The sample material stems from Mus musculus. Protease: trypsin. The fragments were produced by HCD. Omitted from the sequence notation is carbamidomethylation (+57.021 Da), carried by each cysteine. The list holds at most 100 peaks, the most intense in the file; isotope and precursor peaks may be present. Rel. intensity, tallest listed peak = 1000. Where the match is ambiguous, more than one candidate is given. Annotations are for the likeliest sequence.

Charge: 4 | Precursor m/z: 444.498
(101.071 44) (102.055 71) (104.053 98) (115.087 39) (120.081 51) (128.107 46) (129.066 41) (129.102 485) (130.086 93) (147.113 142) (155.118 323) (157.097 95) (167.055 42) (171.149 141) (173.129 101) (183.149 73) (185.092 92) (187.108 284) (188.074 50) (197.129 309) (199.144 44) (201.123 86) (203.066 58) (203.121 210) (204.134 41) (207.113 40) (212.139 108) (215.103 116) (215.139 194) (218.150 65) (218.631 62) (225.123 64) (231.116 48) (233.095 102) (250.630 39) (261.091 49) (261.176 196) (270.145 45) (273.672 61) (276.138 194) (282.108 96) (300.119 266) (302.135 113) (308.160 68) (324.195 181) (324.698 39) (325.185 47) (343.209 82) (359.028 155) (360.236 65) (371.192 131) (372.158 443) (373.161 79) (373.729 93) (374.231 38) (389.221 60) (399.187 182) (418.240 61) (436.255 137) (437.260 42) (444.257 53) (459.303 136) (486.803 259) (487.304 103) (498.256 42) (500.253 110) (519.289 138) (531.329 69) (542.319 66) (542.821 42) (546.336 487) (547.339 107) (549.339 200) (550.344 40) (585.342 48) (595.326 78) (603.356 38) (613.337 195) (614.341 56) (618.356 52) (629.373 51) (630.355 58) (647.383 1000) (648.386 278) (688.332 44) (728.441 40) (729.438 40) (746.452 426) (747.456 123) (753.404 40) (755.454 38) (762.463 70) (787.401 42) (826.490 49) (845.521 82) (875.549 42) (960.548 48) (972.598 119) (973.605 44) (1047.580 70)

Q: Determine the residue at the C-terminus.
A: Lysine (K).

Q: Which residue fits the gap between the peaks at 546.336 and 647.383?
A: Between the peaks lies a gap of 101.047, matching threonine (T), for which the residue mass is 101.048.

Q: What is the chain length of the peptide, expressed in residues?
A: Its length is 16 residues.

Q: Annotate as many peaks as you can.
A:
147.113 → y(1) +K
204.134 → y(2) +G
360.236 → y(3) +R
459.303 → y(4) +V
546.336 → y(5) +S
273.672 → y(5)^2
647.383 → y(6) +T
324.195 → y(6)^2
746.452 → y(7) +V
373.729 → y(7)^2
845.521 → y(8) +V
960.548 → y(9) +D
1047.580 → y(10) +S
129.102 → y(1)-H2O
130.086 → y(1)-NH3
187.108 → y(2)-NH3
343.209 → y(3)-NH3
630.355 → y(6)-NH3
728.441 → y(7)-H2O
225.123 → b(2)-H2O
372.158 → b(3)-H2O
500.253 → b(4)-H2O
250.630 → b(4)-H2O^2
613.337 → b(5)-H2O
102.055 → a(1)
215.139 → a(2)
157.097 → int(PS-CO)
171.149 → int(VV-CO)
173.129 → int(VT-CO)
185.092 → int(PS)
199.144 → int(VV)
201.123 → int(VT)
203.066 → int(SD)
215.103 → int(DV)
276.138 → int(M(+15.99)K)
282.108 → int(PSD-H2O)
300.119 → int(PSD)
302.135 → int(SDV)
389.221 → int(LM(+15.99)K)
399.187 → int(PSDV)
444.257 → int(TSVR)
498.256 → int(PSDVV)
104.053 → M immonium
324.698 → y(6)^2 iso1
373.161 → b(3)-H2O iso1
374.231 → y(7)^2 iso1
547.339 → y(5) iso1
614.341 → b(5)-H2O iso1
648.386 → y(6) iso1
747.456 → y(7) iso1

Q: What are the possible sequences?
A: ELM(+15.99)KLPSDVVTSVRGK
Confidence: 99%

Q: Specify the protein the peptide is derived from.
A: Ornithine aminotransferase, mitochondrial (Oat, P29758), residues 359 to 374.

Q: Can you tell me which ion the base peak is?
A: m/z 647.383 is assigned as y(6), that is, the last 6 residues (TSVRGK), charge 1+.

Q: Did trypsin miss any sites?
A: The sequence shows 2: after K4 and R14.